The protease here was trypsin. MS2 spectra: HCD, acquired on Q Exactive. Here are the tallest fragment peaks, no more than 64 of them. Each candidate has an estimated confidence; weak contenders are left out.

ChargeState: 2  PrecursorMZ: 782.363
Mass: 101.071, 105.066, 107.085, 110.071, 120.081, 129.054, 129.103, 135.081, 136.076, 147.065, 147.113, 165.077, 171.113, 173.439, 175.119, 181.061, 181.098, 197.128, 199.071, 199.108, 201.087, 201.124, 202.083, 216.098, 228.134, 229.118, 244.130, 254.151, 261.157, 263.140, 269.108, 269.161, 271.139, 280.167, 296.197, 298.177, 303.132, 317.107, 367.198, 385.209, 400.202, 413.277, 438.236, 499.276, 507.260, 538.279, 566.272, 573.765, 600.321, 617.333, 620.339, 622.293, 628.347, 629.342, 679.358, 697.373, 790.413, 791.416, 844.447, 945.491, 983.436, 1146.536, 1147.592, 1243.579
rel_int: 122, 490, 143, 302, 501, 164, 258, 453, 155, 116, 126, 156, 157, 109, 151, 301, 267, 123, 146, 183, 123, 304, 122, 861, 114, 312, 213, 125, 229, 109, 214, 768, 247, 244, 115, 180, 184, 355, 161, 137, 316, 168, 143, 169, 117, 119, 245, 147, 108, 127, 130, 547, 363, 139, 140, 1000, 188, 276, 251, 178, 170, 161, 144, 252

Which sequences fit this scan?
{"SQSSNDTFPTVMHI": "99%"}

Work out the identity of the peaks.
imm(Q)	101.071
imm(H)	110.071
imm(F)	120.081
b2-NH3	199.071
b2	216.098
y2	269.161
int(PTV-H2O)	280.167
int(PTV)	298.177
b3	303.132
y3	400.202
y4	499.276
y5	600.321
y11-H2O++	622.293
y6-H2O	679.358
y6	697.373
y7	844.447
y8	945.491
y11-H2O	1243.579

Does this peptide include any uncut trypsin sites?
Zero.

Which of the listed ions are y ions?
y2, y3, y4, y5, y6, y7 and y8.